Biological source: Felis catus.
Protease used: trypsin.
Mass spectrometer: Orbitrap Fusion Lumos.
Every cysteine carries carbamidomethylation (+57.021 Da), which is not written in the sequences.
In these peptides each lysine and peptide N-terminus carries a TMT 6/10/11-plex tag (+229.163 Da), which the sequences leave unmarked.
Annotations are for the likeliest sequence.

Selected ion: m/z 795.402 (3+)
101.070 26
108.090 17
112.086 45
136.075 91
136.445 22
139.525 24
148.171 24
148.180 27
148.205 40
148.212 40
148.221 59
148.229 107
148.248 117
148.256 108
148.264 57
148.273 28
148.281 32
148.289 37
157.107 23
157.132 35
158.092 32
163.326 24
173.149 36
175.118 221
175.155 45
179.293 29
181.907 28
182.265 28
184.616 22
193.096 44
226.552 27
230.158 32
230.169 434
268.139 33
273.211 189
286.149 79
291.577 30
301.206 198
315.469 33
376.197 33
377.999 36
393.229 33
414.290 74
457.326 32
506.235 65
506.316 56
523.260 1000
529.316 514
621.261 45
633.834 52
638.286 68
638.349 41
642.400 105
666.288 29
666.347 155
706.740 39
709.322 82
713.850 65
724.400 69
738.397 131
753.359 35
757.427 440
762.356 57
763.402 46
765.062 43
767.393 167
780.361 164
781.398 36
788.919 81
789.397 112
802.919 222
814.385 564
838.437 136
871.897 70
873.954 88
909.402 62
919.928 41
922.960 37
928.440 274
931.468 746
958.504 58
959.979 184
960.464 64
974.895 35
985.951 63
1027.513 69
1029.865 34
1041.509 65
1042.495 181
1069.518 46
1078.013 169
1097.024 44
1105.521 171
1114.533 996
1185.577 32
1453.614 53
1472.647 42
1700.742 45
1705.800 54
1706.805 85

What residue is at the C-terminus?
Arginine (R).

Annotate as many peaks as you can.
175.118 y1 +R, 523.260 y4 +GYQ, 638.286 y5 +D, 709.322 y6 +A, 780.361 y7 +A, 909.402 y8 +E, 633.834 y9^2 +K, 713.850 y10^2 +C, 814.385 y12^2 +SN, 871.897 y13^2 +D, 928.440 y14^2 +L, 985.951 y15^2 +D, 1042.495 y16^2 +L, 301.206 b1 +A, 414.290 b2 +L, 529.316 b3 +D, 642.400 b4 +L, 757.427 b5 +D, 958.504 b7 +SN, 738.397 b9^2 +CK, 802.919 b10^2 +E, 838.437 b11^2 +A, 873.954 b12^2 +A, 931.468 b13^2 +D, 959.979 b14^2 +G, 1041.509 b15^2 +Y, 157.107 y1-H2O, 158.092 y1-NH3, 286.149 y2-NH3, 506.235 y4-NH3, 621.261 y5-NH3, 762.356 y7-H2O, 919.928 y14-NH3^2, 922.960 b13-NH3^2, 1097.024 b16-NH3^2, 273.211 a1, 789.397 precursor-H2O^3, 101.070 imm. Q, 112.086 imm. R-NH3, 136.075 imm. Y, 230.169 whole tag

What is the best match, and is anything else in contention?
#1 ALDLDSNCKEAADGYQR (very high, 99%)

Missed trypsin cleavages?
After K9; 1 in total.

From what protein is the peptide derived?
Stress-induced-phosphoprotein 1 (STIP1, A0ABI8AM07), residues 454 to 470.